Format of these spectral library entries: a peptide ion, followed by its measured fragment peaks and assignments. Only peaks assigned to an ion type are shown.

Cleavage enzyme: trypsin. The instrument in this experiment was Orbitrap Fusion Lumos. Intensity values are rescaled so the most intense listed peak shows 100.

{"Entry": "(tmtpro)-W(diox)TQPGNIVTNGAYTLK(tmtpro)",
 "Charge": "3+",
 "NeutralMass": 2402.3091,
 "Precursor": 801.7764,
 "peakList": [[269.12,28,"internal PGN"],[273.12,11,"internal TNG"],[305.21,10,"tag ion"],[382.21,12,"internal PGNI"],[451.32,69,"y1"],[523.28,11,"b1"],[564.40,49,"y2"],[624.33,10,"b2"],[665.45,45,"y3"],[724.39,9,"a3"],[752.39,100,"b3"],[828.52,29,"y4"],[956.58,11,"y6"],[1020.51,35,"b6"],[1133.59,11,"b7"],[1232.65,15,"b8"]]}
Confidence: probable, 90%

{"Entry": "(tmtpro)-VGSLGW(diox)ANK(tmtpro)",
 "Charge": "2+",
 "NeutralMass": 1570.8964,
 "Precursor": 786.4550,
 "peakList": [[305.21,33,"tag ion"],[376.29,30,"a1"],[404.28,81,"b1"],[451.32,46,"y1"],[461.30,17,"b2"],[520.34,9,"a3"],[548.34,45,"b3"],[565.36,45,"y2"],[633.43,12,"a4"],[636.40,100,"y3"],[643.41,6,"b4-H2O"],[661.42,33,"b4"],[718.44,52,"b5"],[777.45,30,"precursor-H2O(2+)"],[836.46,5,"y4-H2O"],[854.47,19,"y4"],[911.49,43,"y5"],[918.50,11,"b6-H2O"],[936.51,62,"b6"],[989.54,6,"b7-H2O"],[1007.55,29,"b7"],[1024.58,17,"y6"],[1111.61,8,"y7"],[1121.60,16,"b8"],[1150.62,6,"y8-H2O"],[1168.63,46,"y8"]]}
Confidence: probable, 90%

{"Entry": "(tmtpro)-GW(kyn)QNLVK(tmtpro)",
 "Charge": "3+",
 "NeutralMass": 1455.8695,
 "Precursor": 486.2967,
 "peakList": [[243.11,3,"internal QN"],[305.21,8,"tag ion"],[362.23,24,"b1"],[451.32,100,"y1"],[550.39,80,"y2"],[552.31,15,"b2"],[652.37,3,"a3"],[663.47,9,"y3"],[680.37,23,"b3"],[766.42,4,"a4"],[776.39,1,"b4-H2O"],[777.38,12,"b4-NH3"],[777.52,3,"y4"],[794.41,34,"b4"],[907.49,3,"b5"]]}
Confidence: probable, 90%

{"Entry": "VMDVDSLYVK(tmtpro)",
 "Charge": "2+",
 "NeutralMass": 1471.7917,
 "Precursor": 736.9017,
 "peakList": [[203.12,19,"a2"],[215.10,9,"internal DV"],[231.12,14,"b2"],[247.07,6,"internal MD"],[284.12,9,"internal VDS-H2O"],[298.14,11,"internal DSL-H2O"],[302.13,4,"internal VDS"],[305.21,5,"tag ion"],[316.15,5,"internal DSL"],[330.13,9,"internal DVD"],[346.14,57,"b3"],[364.19,5,"internal SLY"],[415.22,4,"internal VDSL"],[417.16,6,"internal DVDS"],[451.32,100,"y1"],[461.17,7,"internal MDVD"],[550.39,85,"y2"],[647.27,4,"b6"],[713.45,79,"y3"],[826.54,16,"y4"],[913.56,12,"y5"],[1028.59,24,"y6"]]}
Confidence: secure, 99%